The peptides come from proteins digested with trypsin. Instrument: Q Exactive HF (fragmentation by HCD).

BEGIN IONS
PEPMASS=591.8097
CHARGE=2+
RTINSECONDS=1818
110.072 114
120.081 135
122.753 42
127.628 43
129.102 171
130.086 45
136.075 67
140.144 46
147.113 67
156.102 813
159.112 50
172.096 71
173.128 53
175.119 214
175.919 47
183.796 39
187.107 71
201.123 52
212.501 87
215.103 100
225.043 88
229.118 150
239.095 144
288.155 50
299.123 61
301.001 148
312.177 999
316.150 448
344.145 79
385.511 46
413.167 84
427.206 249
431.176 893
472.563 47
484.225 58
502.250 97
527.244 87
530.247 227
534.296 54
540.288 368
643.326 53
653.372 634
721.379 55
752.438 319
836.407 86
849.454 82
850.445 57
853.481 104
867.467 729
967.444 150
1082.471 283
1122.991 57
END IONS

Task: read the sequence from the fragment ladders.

The neutral mass of the precursor (m/z 591.8097, 2+) is 1181.605 Da.

y ladder from the C-terminus, baseline water + proton = 19.018:
y1 175.119: +156.101 = R
y2 312.177: +137.058 = H
y3 427.206: +115.029 = D
y4 540.288: +113.082 = L/I
y5 653.372: +113.084 = L/I
y6 752.438: +99.066 = V
y7 867.467: +115.029 = D
What remains between the final y ion and the whole peptide (MH+)? 315.15 = an open gap

b-ion series, N-terminus onward, starting at 1.007 (a proton):
b? 316.150: +315.143 = an open gap
b? 431.176: +115.026 = D
b? 530.247: +99.071 = V
b? 643.326: +113.079 = L/I

Partial sequence: [315.143 Da]DVLLDHR. Mass does not tell L from I, so L stands for either.

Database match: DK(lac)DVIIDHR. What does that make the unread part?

Gap 315.143 -> DK(lac) (315.143)
The peptide's calculated mass is 1181.604 Da.

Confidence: 90%
Ions assigned: 110.072: immonium H, 175.119: y1+, 187.107: internal-DV-CO, 201.123: internal-ID-CO, 215.103: internal-DV, 229.118: internal-ID, 288.155: a2+, 299.123: b2-NH3+, 312.177: y2+, 316.150: b2+, 413.167: b3-H2O+, 427.206: y3+, 431.176: b3+, 502.250: a4+, 530.247: b4+, 534.296: y8++, 540.288: y4+, 643.326: b5+, 653.372: y5+, 752.438: y6+, 849.454: y7-H2O+, 850.445: y7-NH3+, 867.467: y7+